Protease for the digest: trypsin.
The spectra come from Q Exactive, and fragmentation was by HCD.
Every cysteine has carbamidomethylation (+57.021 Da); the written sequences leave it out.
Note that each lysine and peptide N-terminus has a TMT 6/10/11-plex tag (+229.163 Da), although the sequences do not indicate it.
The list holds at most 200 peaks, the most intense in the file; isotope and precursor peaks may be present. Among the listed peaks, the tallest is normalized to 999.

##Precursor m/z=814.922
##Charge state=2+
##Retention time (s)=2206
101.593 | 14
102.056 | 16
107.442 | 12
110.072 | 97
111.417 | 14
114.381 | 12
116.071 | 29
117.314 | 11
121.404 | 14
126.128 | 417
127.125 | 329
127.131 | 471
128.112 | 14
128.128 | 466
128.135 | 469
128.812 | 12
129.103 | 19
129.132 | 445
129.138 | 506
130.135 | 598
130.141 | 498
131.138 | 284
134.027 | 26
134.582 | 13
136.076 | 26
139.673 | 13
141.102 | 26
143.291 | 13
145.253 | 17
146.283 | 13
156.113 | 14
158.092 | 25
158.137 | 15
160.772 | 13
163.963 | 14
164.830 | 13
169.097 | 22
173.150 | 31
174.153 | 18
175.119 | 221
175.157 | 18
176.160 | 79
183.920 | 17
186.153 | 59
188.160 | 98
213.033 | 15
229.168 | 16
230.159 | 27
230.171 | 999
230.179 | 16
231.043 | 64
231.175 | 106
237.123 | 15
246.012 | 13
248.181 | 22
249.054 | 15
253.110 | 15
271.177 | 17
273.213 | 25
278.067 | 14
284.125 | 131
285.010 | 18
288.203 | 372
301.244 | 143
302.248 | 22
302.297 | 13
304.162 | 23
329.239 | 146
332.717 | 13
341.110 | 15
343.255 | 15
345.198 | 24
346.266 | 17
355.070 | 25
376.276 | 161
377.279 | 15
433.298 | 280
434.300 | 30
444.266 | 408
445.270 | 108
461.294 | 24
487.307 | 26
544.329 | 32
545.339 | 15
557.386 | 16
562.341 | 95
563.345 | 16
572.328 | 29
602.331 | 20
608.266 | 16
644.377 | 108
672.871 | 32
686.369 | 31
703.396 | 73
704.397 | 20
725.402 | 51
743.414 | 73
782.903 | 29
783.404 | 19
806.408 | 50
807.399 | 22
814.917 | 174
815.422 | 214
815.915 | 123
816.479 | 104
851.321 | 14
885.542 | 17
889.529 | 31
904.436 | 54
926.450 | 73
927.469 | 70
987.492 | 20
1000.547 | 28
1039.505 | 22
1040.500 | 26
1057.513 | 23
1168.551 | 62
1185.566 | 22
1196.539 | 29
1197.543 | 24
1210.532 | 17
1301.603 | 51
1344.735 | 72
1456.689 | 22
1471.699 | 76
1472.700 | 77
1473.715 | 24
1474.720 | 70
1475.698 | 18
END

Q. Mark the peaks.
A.
- y1, 376.276
- y2, 433.298
- y3, 562.341
- y4, 725.402
- y6, 1057.513
- y7, 1185.566
- b1, 329.239
- b2, 444.266
- b3, 572.328
- b4, 686.369
- b5, 904.436
- b7, 1196.539
- y5-17, 926.450
- y6-18, 1039.505
- y6-17, 1040.500
- y7-17, 1168.551
- a1, 301.244
- a3, 544.329
- precursor-17^2, 806.408
- precursor^2, 814.917
- imm. E, 102.056
- imm. Y, 136.076
- cleaved tag, 230.171
- reporter, 126.128
- reporter, 127.125
- reporter, 127.131
- reporter, 128.128
- reporter, 128.135
- reporter, 129.132
- reporter, 129.138
- reporter, 130.135
- reporter, 130.141
- reporter, 131.138
- cleaved tag isotope, 231.175
- a1 isotope, 302.248
- y1 isotope, 377.279
- y2 isotope, 434.300
- b2 isotope, 445.270
- y3 isotope, 563.345
- precursor^2 isotope, 815.422
- b7 isotope, 1197.543

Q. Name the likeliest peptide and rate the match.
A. VDQNW(+31.99)YEGK
Chance of being right: 90%

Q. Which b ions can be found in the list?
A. b1, b2, b3, b4, b5 and b7.